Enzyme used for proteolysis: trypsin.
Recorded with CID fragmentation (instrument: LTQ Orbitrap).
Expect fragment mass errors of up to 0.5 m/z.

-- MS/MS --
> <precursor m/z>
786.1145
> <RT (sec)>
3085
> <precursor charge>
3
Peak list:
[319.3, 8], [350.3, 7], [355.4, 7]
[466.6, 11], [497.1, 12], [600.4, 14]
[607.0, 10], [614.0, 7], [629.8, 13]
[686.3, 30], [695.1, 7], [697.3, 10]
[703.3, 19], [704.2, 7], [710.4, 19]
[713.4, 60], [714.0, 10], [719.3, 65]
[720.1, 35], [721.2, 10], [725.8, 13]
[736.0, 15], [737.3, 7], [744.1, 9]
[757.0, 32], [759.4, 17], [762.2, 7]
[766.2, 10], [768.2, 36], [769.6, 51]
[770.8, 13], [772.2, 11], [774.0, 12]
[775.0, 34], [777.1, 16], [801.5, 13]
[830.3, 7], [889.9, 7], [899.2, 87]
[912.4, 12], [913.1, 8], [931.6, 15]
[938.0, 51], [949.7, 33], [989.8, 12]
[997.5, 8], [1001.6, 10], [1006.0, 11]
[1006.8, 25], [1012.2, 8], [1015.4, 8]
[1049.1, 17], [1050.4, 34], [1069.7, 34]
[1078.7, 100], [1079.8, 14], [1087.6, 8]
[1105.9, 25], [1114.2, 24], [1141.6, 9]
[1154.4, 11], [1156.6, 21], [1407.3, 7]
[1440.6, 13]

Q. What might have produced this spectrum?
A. SLGSNTPINMVRATIDGLKQLK [very high, 99%]

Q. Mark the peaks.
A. 686.3 y6+ | 769.6 b15-H2O++ | 801.5 y7+ | 889.9 y16-H2O++ | 899.2 y16++ | 949.7 y17++ | 1006.8 y18++ | 1015.4 b10+ | 1049.1 b20++ | 1050.4 y19++ | 1069.7 y20-H2O++ or y10-NH3+ | 1078.7 y20++ | 1105.9 b21++

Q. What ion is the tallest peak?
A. The ion at m/z 1078.7 is y20++, corresponding to the last 20 residues (GSNTPINMVRATIDGLKQLK), charge 2+.

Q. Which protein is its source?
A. Small ribosomal subunit protein uS5 (rpsE, A0A2T5IP79), residues 127 to 148.